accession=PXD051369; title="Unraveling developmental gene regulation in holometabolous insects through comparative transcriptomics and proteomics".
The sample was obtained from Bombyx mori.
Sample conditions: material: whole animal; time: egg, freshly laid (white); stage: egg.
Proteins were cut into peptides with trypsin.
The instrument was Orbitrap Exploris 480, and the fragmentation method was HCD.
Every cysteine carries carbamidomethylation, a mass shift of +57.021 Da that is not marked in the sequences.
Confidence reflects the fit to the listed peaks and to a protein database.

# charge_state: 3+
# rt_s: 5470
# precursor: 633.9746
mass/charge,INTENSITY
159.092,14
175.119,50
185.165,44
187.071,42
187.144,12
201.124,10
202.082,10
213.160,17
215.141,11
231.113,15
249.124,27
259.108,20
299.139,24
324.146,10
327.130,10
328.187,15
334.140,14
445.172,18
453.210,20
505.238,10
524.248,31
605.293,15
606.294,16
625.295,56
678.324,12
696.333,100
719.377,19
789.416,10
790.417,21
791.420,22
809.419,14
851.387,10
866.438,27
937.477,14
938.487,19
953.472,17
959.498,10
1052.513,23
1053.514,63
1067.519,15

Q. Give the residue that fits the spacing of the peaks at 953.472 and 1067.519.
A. Here the gap is 114.047, a match for asparagine (N) with its residue mass of 114.043.

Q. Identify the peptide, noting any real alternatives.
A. EFGEISGINSGIATAYDR
How sure: 0.99

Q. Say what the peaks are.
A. 175.119 (y1); 453.210 (y3); 524.248 (y4); 625.295 (y5); 696.333 (y6); 809.419 (y7); 866.438 (y8); 953.472 (y9); 1067.519 (y10); 719.377 (y14^2); 334.140 (b3); 678.324 (y6-H2O); 259.108 (b2-H2O); 445.172 (b4-H2O); 249.124 (a2); 187.071 (GE internal); 201.124 (IS internal); 202.082 (NS internal)

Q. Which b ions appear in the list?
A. b3.